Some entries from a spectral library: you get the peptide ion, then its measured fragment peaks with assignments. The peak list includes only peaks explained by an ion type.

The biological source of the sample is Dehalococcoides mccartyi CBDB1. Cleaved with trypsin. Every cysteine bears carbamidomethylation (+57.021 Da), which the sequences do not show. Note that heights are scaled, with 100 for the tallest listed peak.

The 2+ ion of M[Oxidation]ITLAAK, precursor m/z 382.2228
129.102; 39 y1-H2O
130.086; 27 y1-NH3
147.113; 34 y1
197.129; 7 b2-CH4SO
200.139; 8 y2-H2O
218.150; 35 y2
233.132; 72 a2
261.126; 9 b2
286.176; 14 int(TLA)
289.187; 47 y3
298.175; 7 b3-CH4SO
344.165; 4 b3-H2O
350.224; 100 precursor-CH4SO^2
357.214; 9 int(TLAA)
362.173; 8 b3
373.710; 9 precursor-NH3^2
402.271; 16 y4
482.299; 8 b5-CH4SO
485.310; 4 y5-H2O
503.319; 81 y5
553.335; 15 b6-CH4SO
616.404; 16 y6
Estimated confidence: near certain, 99%

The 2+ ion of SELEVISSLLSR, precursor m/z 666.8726
175.118; 6 y1
189.087; 14 a2
215.139; 4 int(EL-CO)
217.082; 44 b2
243.134; 21 int(EL)
262.151; 8 y2
312.155; 5 b3-H2O
330.166; 30 b3
342.202; 11 int(LEV)
375.234; 6 y3
431.214; 8 a4
441.197; 9 b4-H2O
459.209; 25 b4
488.319; 7 y4
530.284; 9 a5
540.267; 8 b5-H2O
558.277; 20 b5
575.352; 25 y5
657.864; 5 precursor-H2O^2
662.384; 72 y6
775.468; 100 y7
874.536; 67 y8
1003.579; 48 y9
1116.665; 21 y10
Estimated confidence: near certain, 99%